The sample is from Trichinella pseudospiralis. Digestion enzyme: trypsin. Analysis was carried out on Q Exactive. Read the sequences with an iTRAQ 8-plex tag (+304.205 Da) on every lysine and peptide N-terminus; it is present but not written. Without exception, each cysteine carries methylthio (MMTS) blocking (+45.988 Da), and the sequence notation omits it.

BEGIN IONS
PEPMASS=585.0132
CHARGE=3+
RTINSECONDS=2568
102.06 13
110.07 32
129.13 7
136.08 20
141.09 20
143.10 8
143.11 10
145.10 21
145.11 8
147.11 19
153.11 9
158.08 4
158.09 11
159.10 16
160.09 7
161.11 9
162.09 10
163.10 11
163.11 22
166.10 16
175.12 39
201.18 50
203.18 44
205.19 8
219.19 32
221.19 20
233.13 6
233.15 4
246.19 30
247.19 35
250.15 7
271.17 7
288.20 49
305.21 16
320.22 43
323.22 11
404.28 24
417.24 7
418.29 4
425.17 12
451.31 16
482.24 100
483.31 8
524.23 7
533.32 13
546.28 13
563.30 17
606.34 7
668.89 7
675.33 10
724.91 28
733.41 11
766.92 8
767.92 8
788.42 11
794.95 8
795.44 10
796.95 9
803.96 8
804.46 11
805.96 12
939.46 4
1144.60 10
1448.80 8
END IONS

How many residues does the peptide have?
The peptide is 9 residues long.

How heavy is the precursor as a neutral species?
1752.018 Da, i.e. (m/z − 1.00728) × 3.

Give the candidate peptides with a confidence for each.
VEKLEEELR
ID confidence: firm, 99%
Close rivals: none

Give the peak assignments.
mz,ion
175.12,y1
288.20,y2
417.24,y3
546.28,y4
675.33,y5
788.42,y6
404.28,b1
533.32,b2
483.31,b3^2
668.89,b6^2
733.41,b7^2
158.09,y1-NH3
271.17,y2-NH3
1448.80,b7-NH3
724.91,b7-NH3^2
102.06,imm(E)

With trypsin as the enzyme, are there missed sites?
Cleavage did not occur after K3; the total is 1.

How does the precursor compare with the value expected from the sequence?
We calculate m/z 585.0154, so the error is -3.7 ppm.